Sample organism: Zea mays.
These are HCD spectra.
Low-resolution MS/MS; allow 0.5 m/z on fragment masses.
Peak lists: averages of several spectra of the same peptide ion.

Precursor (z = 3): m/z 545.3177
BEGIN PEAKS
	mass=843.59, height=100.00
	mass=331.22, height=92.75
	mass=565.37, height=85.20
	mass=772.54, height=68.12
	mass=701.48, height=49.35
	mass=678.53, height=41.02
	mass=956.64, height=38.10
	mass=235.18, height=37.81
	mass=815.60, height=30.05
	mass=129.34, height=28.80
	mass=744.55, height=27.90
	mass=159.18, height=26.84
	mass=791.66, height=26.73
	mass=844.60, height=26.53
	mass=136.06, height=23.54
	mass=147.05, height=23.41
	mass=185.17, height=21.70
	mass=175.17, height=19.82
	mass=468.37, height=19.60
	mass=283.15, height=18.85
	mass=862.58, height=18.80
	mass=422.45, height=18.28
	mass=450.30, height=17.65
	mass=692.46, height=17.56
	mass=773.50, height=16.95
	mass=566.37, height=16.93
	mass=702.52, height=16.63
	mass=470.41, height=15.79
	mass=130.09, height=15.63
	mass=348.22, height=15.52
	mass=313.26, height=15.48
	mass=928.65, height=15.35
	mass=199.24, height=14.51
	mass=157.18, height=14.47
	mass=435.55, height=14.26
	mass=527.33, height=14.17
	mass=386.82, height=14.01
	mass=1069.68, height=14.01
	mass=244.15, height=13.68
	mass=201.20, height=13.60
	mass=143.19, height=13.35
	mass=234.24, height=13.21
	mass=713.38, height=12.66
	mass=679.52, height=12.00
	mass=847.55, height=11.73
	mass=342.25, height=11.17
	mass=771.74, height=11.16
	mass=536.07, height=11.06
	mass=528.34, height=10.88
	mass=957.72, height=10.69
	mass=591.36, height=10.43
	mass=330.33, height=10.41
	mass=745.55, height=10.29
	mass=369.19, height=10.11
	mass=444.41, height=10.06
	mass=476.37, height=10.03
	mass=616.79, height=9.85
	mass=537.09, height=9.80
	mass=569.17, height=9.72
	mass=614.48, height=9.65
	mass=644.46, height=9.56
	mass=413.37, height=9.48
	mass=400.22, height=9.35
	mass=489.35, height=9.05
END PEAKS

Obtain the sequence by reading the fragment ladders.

Precursor neutral mass is 1632.931 Da (m/z 545.3177, charge state 3+).

Take water plus a proton (19.018) as the start and read the y series from the C-terminus:
y1 147.05: +128.03 = K/Q
y2 234.24: +87.19 = S
y3 331.22: +96.98 = P
y4 468.37: +137.15 = H
y5 565.37: +97.00 = P
y6 678.53: +113.16 = L/I
y7 791.66: +113.13 = L/I
y8 862.58: +70.92 = A
End of the y ladder to MH+: 771.36 = a gap that this step does not resolve

b series, N-terminal residue first, counted from a proton (1.007):
b? 470.41: +469.40 = a gap that this step does not resolve
b? 644.46: +174.05 = a gap, perhaps A + C, or S + S
b? 701.48: +57.02 = G
b? 772.54: +71.06 = A
b? 843.59: +71.05 = A
b? 956.64: +113.05 = L/I
b? 1069.68: +113.04 = L/I

Reading, N- to C-terminus: {469.40}{174.05}GAALLPHPS(K/Q) (unresolved stretches are given as masses). Read L as L or I.

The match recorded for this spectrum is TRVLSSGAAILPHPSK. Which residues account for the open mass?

469.40 Da is TRVL, whose residues add up to 469.301.
174.05 Da is SS, whose residues add up to 174.064.
Peptide mass: 1632.931 Da (calculated).

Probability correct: 0.99
Ions assigned: 843.59 -> b9, 331.22 -> y3, 565.37 -> y5, 772.54 -> b8, 701.48 -> b7, 678.53 -> y6, 956.64 -> b10, 744.55 -> b15^2+, 791.66 -> y7, 844.60 -> b9 isotope, 147.05 -> y1, 468.37 -> y4, 862.58 -> y8, 422.45 -> b9^2+, 450.30 -> y4-H2O, 566.37 -> y5 isotope, 702.52 -> b7 isotope, 470.41 -> b4, 313.26 -> y3-H2O, 386.82 -> b8^2+, 1069.68 -> b11, 234.24 -> y2, 679.52 -> y6 isotope, 957.72 -> b10 isotope, 644.46 -> b6, 413.37 -> b9-H2O^2+